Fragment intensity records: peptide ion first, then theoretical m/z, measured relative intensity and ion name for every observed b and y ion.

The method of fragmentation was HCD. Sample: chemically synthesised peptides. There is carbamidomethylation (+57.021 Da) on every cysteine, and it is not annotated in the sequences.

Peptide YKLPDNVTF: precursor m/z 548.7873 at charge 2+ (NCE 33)
* 166.086 -> 1.000 = y1
* 267.134 -> 0.930 = y2
* 292.166 -> 0.310 = b2
* 366.190 -> 0.100 = b6(2+)
* 405.250 -> 0.290 = b3
* 415.724 -> 0.050 = b7(2+)
* 466.248 -> 0.030 = b8(2+)
* 617.329 -> 0.060 = b5
* 692.325 -> 0.060 = y6
* 731.372 -> 0.340 = b6
* 805.409 -> 0.080 = y7
* 830.441 -> 0.420 = b7
* 931.488 -> 0.120 = b8
* 933.504 -> 0.040 = y8

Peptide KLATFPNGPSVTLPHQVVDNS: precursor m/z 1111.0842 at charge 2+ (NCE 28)
* 313.223 -> 0.136 = b3
* 414.271 -> 0.091 = b4
* 533.257 -> 0.091 = y5
* 561.340 -> 0.727 = b5
* 661.315 -> 0.136 = y6
* 772.435 -> 0.136 = b7
* 780.930 -> 0.182 = b15(2+)
* 798.374 -> 0.136 = y7
* 829.457 -> 0.091 = b8
* 830.918 -> 0.182 = y16(2+)
* 844.960 -> 0.864 = b16(2+)
* 894.494 -> 0.818 = b17(2+)
* 895.427 -> 1.000 = y8
* 904.452 -> 0.136 = y17(2+)
* 944.028 -> 0.727 = b18(2+)
* 990.495 -> 0.136 = y19(2+)
* 1001.541 -> 0.727 = b19(2+)
* 1008.511 -> 0.136 = y9
* 1058.563 -> 0.500 = b20(2+)
* 1109.559 -> 0.182 = y10
* 1112.610 -> 0.136 = b11
* 1213.658 -> 0.091 = b12
* 1326.742 -> 0.545 = b13
* 1660.829 -> 0.091 = y16

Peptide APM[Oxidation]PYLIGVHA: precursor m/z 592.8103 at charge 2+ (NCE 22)
* 169.097 -> 0.080 = b2
* 227.114 -> 0.140 = y2
* 316.133 -> 0.140 = b3
* 383.204 -> 0.100 = y4
* 413.185 -> 0.010 = b4
* 435.248 -> 0.020 = y8(2+)
* 496.288 -> 0.080 = y5
* 508.765 -> 0.700 = y9(2+)
* 548.286 -> 0.330 = b10(2+)
* 557.292 -> 0.750 = y10(2+)
* 576.249 -> 0.030 = b5
* 609.372 -> 0.050 = y6
* 689.333 -> 0.060 = b6
* 772.435 -> 0.030 = y7
* 802.417 -> 0.070 = b7
* 859.438 -> 0.020 = b8
* 869.488 -> 1.000 = y8
* 958.507 -> 0.130 = b9
* 1016.523 -> 0.210 = y9

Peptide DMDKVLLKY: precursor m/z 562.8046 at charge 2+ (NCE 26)
* 182.081 -> 0.330 = y1
* 247.075 -> 0.150 = b2
* 310.176 -> 0.460 = y2
* 362.102 -> 0.100 = b3
* 382.257 -> 0.030 = y6(2+)
* 423.260 -> 0.130 = y3
* 439.771 -> 0.120 = y7(2+)
* 472.268 -> 0.120 = b8(2+)
* 490.197 -> 0.070 = b4
* 505.291 -> 0.270 = y8(2+)
* 536.344 -> 0.120 = y4
* 589.265 -> 0.240 = b5
* 635.413 -> 0.130 = y5
* 702.349 -> 0.450 = b6
* 763.508 -> 0.110 = y6
* 815.433 -> 1.000 = b7
* 878.535 -> 0.290 = y7
* 943.528 -> 0.150 = b8

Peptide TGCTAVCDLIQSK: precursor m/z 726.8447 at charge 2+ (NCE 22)
* 147.113 -> 0.050 = y1
* 234.145 -> 0.270 = y2
* 319.107 -> 0.280 = b3
* 362.203 -> 0.470 = y3
* 420.155 -> 0.160 = b4
* 475.287 -> 0.220 = y4
* 491.192 -> 0.430 = b5
* 588.372 -> 0.050 = y5
* 590.260 -> 0.460 = b6
* 647.810 -> 0.490 = y11(2+)
* 703.398 -> 0.190 = y6
* 750.291 -> 0.040 = b7
* 863.429 -> 0.990 = y7
* 865.318 -> 0.040 = b8
* 962.498 -> 1.000 = y8
* 978.402 -> 0.170 = b9
* 1033.535 -> 0.610 = y9
* 1091.486 -> 0.240 = b10
* 1134.582 -> 0.460 = y10
* 1219.545 -> 0.170 = b11

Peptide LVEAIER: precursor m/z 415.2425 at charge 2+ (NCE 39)
* 175.119 -> 0.880 = y1
* 213.160 -> 0.200 = b2
* 304.162 -> 0.190 = y2
* 342.202 -> 0.020 = b3
* 417.246 -> 0.150 = y3
* 488.283 -> 0.580 = y4
* 617.325 -> 1.000 = y5
* 716.394 -> 0.230 = y6

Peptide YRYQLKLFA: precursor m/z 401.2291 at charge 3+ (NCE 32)
* 237.123 -> 0.351 = y2
* 306.150 -> 0.065 = b4(2+)
* 320.172 -> 0.805 = b2
* 350.207 -> 0.052 = y3
* 478.302 -> 0.286 = y4
* 519.808 -> 0.078 = y8(2+)
* 556.816 -> 0.143 = b8(2+)
* 591.386 -> 0.156 = y5
* 611.294 -> 0.649 = b4
* 724.378 -> 1.000 = b5
* 852.473 -> 0.584 = b6
* 965.557 -> 0.052 = b7

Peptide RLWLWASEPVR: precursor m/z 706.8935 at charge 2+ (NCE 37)
* 175.119 -> 1.000 = y1
* 270.192 -> 0.060 = b2
* 274.187 -> 0.020 = y2
* 371.240 -> 1.000 = y3
* 378.221 -> 0.040 = b5(2+)
* 413.740 -> 0.020 = b6(2+)
* 456.272 -> 0.070 = b3
* 457.256 -> 0.020 = b7(2+)
* 500.283 -> 0.040 = y4
* 569.356 -> 0.170 = b4
* 587.315 -> 0.100 = y5
* 658.352 -> 0.220 = y6
* 755.435 -> 0.140 = b5
* 826.472 -> 0.130 = b6
* 844.431 -> 0.360 = y7
* 913.504 -> 0.140 = b7
* 957.515 -> 0.240 = y8
* 1042.547 -> 0.640 = b8
* 1139.600 -> 0.030 = b9
* 1143.595 -> 0.310 = y9
* 1238.668 -> 0.080 = b10
* 1256.679 -> 0.220 = y10

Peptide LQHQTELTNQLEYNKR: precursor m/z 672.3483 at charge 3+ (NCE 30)
* 175.119 -> 0.192 = y1
* 242.150 -> 0.266 = b2
* 290.664 -> 0.032 = y4(2+)
* 303.214 -> 0.043 = y2
* 355.185 -> 0.032 = y5(2+)
* 369.182 -> 0.043 = b6(2+)
* 379.209 -> 0.213 = b3
* 411.727 -> 0.160 = y6(2+)
* 417.257 -> 0.096 = y3
* 425.725 -> 0.032 = b7(2+)
* 475.756 -> 0.043 = y7(2+)
* 476.248 -> 0.096 = b8(2+)
* 507.267 -> 0.106 = b4
* 532.778 -> 0.192 = y8(2+)
* 533.270 -> 0.170 = b9(2+)
* 580.320 -> 0.415 = y4
* 583.302 -> 0.202 = y9(2+)
* 597.299 -> 0.277 = b10(2+)
* 608.315 -> 0.053 = b5
* 639.844 -> 0.117 = y10(2+)
* 704.365 -> 0.043 = y11(2+)
* 709.363 -> 0.862 = y5
* 737.358 -> 0.277 = b6
* 754.889 -> 0.341 = y12(2+)
* 818.918 -> 0.341 = y13(2+)
* 822.447 -> 0.606 = y6
* 850.442 -> 0.213 = b7
* 887.448 -> 1.000 = y14(2+)
* 950.505 -> 0.160 = y7
* 951.489 -> 0.192 = b8
* 1064.548 -> 0.170 = y8
* 1065.532 -> 0.181 = b9
* 1165.596 -> 0.117 = y9
* 1193.591 -> 0.106 = b10
* 1508.770 -> 0.043 = y12

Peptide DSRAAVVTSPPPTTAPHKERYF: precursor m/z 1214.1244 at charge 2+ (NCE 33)
* 359.167 -> 0.100 = b3
* 430.204 -> 0.020 = b4
* 485.251 -> 0.140 = y3
* 501.242 -> 0.030 = b5
* 600.310 -> 0.050 = b6
* 614.293 -> 0.020 = y4
* 699.378 -> 0.050 = b7
* 722.373 -> 0.030 = y12(2+)
* 742.388 -> 0.020 = y5
* 770.899 -> 0.050 = y13(2+)
* 800.426 -> 0.040 = b8
* 843.434 -> 0.020 = b17(2+)
* 887.458 -> 0.150 = b9
* 907.481 -> 0.050 = b18(2+)
* 972.003 -> 0.020 = b19(2+)
* 976.500 -> 0.060 = y7
* 1047.537 -> 0.030 = y8
* 1050.053 -> 0.110 = b20(2+)
* 1113.095 -> 0.030 = y20(2+)
* 1131.585 -> 0.060 = b21(2+)
* 1156.611 -> 1.000 = y21(2+)
* 1346.685 -> 0.020 = y11
* 1540.791 -> 0.030 = y13